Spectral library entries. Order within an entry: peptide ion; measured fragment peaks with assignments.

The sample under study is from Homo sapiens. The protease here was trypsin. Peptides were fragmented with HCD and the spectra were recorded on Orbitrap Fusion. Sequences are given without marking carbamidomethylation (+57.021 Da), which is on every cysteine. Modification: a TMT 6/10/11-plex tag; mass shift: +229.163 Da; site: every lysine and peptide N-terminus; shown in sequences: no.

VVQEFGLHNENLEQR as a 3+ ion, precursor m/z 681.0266
120.080 <570> [imm. F]
136.075 <57>
158.092 <71> [y1-17]
166.061 <51>
175.119 <366> [y1]
226.270 <130>
228.134 <66> [VQ internal]
230.170 <604> [tag ion]
241.081 <51>
244.093 <93> [NE internal]
248.180 <144>
252.109 <155> [HN internal]
286.150 <138> [y2-17]
301.244 <177> [a1]
303.177 <451> [y2]
315.258 <60>
329.238 <344> [b1]
343.207 <62>
343.253 <61>
357.176 <57> [VQE internal]
376.275 <182>
428.305 <346> [b2]
432.217 <80> [y3]
445.254 <48>
511.733 <91> [y8-17(2+)]
520.248 <207> [y8(2+)]
528.373 <58> [a3]
545.303 <84> [y4]
556.366 <369> [b3]
562.346 <93>
570.319 <85> [b8(2+)]
627.345 <68> [b9(2+)]
642.322 <48> [y5-17]
653.425 <105>
657.415 <156> [a4]
659.343 <237> [y5]
685.407 <627> [b4]
691.386 <51>
691.871 <77> [b10(2+)]
713.439 <51>
740.374 <48> [b11-17(2+)]
748.888 <70> [b11(2+)]
770.369 <83>
788.401 <350>
789.375 <85>
804.488 <86>
832.473 <243> [b5]
868.384 <54>
885.402 <181> [y7-17]
888.492 <57>
889.497 <1000> [b6]
899.500 <62>
902.430 <802> [y7]
913.399 <70>
956.530 <68>
974.592 <206>
1002.581 <376> [b7]
1022.451 <75>
1039.487 <330> [y8]
1050.466 <69>
1203.686 <60>
1204.684 <100>
1205.658 <69>
1209.594 <101> [y10]
ID confidence: very strong, 99%

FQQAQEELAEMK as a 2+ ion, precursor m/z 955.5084
173.149 <57>
175.118 <28>
175.156 <44>
176.159 <51>
186.152 <44>
188.159 <57>
226.252 <35>
226.288 <33>
230.170 <1000> [tag ion]
240.098 <28> [QE-18 internal]
248.181 <38>
258.109 <30> [QE internal]
311.135 <27>
349.242 <164> [a1]
376.275 <292> [y1]
377.235 <310> [b1]
387.151 <28> [QEE internal]
394.265 <31>
477.300 <89> [a2]
505.296 <288> [b2]
507.315 <307> [y2]
522.326 <62>
605.359 <143> [a3]
618.348 <24> [y3-18]
633.354 <302> [b3]
636.358 <161> [y3]
676.397 <64> [a4]
704.391 <194> [b4]
707.394 <197> [y4]
721.414 <32>
804.459 <52> [a5]
820.478 <143> [y5]
832.450 <167> [b5]
931.507 <34> [y6-18]
933.495 <57> [a6]
946.501 <31> [prec-18(2+)]
946.998 <110> [prec-17(2+)]
949.521 <104> [y6]
961.493 <169> [b6]
1060.563 <25>
1062.547 <53>
1073.514 <32> [b7-17]
1078.562 <105> [y7]
1090.533 <285> [b7]
1175.627 <36> [a8]
1189.600 <45> [y8-17]
1203.617 <139> [b8]
1206.614 <82> [y8]
1274.649 <116> [b9]
1277.656 <103> [y9]
1388.674 <37>
1403.703 <116> [b10]
1404.682 <74>
1405.717 <61> [y10]
1516.745 <39>
1533.760 <37>
1534.741 <60> [b11]
1680.837 <34>
1734.866 <26>
1735.886 <45>
1736.854 <46>
1751.916 <50>
1752.897 <144>
1756.867 <68>
ID confidence: very strong, 99%

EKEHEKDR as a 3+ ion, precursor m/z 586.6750
155.126 <134>
156.124 <148>
157.132 <118>
158.093 <53> [y1-17]
158.132 <155>
159.133 <110>
173.149 <87>
175.119 <994> [y1]
175.156 <85>
176.159 <118>
188.160 <57>
226.253 <58>
226.284 <80>
230.170 <518> [tag ion]
248.181 <91>
324.206 <76> [y3(2+)]
331.217 <67> [a1]
359.212 <97> [b1]
423.257 <88> [b3(2+)]
457.257 <185> [y5(2+)]
467.272 <57> [y7(3+)]
491.794 <61> [b4(2+)]
528.638 <425>
534.302 <100>
534.639 <320>
556.307 <55> [b5(2+)]
566.661 <324>
571.274 <168>
572.668 <57>
575.323 <52>
580.337 <59>
580.669 <419> [prec-18(3+)]
581.001 <683> [prec-17(3+)]
581.662 <87>
700.406 <57> [y7(2+)]
713.384 <66>
713.892 <145>
715.391 <88>
722.391 <90>
722.899 <138>
756.427 <62>
764.919 <128>
770.424 <88>
770.930 <127>
783.434 <63> [b7-18(2+)]
783.932 <110> [b7-17(2+)]
784.925 <60>
791.942 <287>
792.444 <881> [b7(2+)]
800.448 <384>
800.948 <1000>
845.514 <99> [b3]
913.511 <99> [y5]
1111.621 <65> [b5]
1425.760 <60>
1426.737 <179>
1430.765 <88>
1431.741 <55>
1441.756 <83>
1442.758 <85>
1443.762 <198>
1445.766 <146>
1447.786 <129>
1449.766 <107>
ID confidence: strong, 95%

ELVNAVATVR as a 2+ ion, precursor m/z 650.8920
120.081 <72>
136.075 <257>
158.091 <112> [y1-17]
160.435 <57>
173.128 <80> [TV-28 internal]
175.119 <536> [y1]
186.087 <72> [NA internal]
188.159 <116>
201.123 <71> [TV internal]
226.250 <107>
226.281 <306>
230.170 <1000> [tag ion]
231.114 <51>
237.169 <59>
248.180 <82>
254.148 <74>
257.161 <109> [y2-17]
274.186 <70> [y2]
285.153 <94> [VNA internal]
331.216 <215> [a1]
359.211 <402> [b1]
376.274 <525>
378.725 <133>
398.238 <62> [LVNA internal]
443.285 <88>
444.298 <79> [a2]
446.270 <56> [y4]
472.296 <325> [b2]
473.328 <447>
523.341 <66>
543.361 <67> [a3]
545.346 <68> [y5]
571.365 <237> [b3]
572.315 <252>
616.372 <120> [y6]
618.367 <61>
628.876 <60>
633.391 <262>
634.376 <466>
641.883 <88> [prec-18(2+)]
664.347 <65>
671.388 <74>
685.408 <412> [b4]
686.399 <106>
713.391 <58> [y7-17]
728.440 <58>
730.417 <172> [y7]
756.445 <533> [b5]
786.406 <73>
829.482 <200> [y8]
855.509 <206> [b6]
926.552 <135> [b7]
942.568 <272> [y9]
1009.579 <70> [b8-18]
1027.582 <75> [b8]
1029.493 <67>
1071.612 <156>
1126.627 <52>
1127.636 <80>
1142.658 <229>
1143.646 <661>
1346.898 <65>
ID confidence: very strong, 99%

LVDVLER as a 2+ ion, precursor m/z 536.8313
120.081 <92>
133.042 <56>
136.076 <80>
143.118 <207>
158.092 <113> [y1-17]
159.091 <265>
172.073 <46>
173.150 <56>
175.118 <644> [y1]
175.137 <44>
183.111 <56>
188.160 <62>
200.139 <52>
215.139 <46>
226.258 <147>
228.134 <115>
229.167 <38>
230.170 <1000> [tag ion]
243.134 <52>
248.180 <49>
253.097 <46>
266.691 <82>
269.123 <71>
273.214 <45>
287.136 <84> [y2-17]
301.208 <63>
315.258 <132> [a1]
317.201 <67>
343.253 <273> [b1]
376.277 <248>
386.259 <43>
400.219 <78> [y3-17]
430.282 <54>
442.323 <203> [b2]
475.339 <49>
485.331 <56>
489.359 <71>
513.356 <102>
516.313 <385> [y4]
519.243 <57>
543.342 <68>
544.802 <39>
557.348 <622> [b3]
560.837 <35>
582.382 <43>
600.387 <113>
602.440 <38>
628.427 <46>
631.342 <56> [y5]
632.342 <293>
656.414 <290> [b4]
714.433 <94>
730.410 <109> [y6]
731.354 <100>
763.388 <46>
769.504 <70> [b5]
802.414 <79>
803.397 <38>
843.489 <59>
898.519 <98>
899.540 <41>
900.519 <45>
914.524 <81>
915.534 <274>
ID confidence: very strong, 98%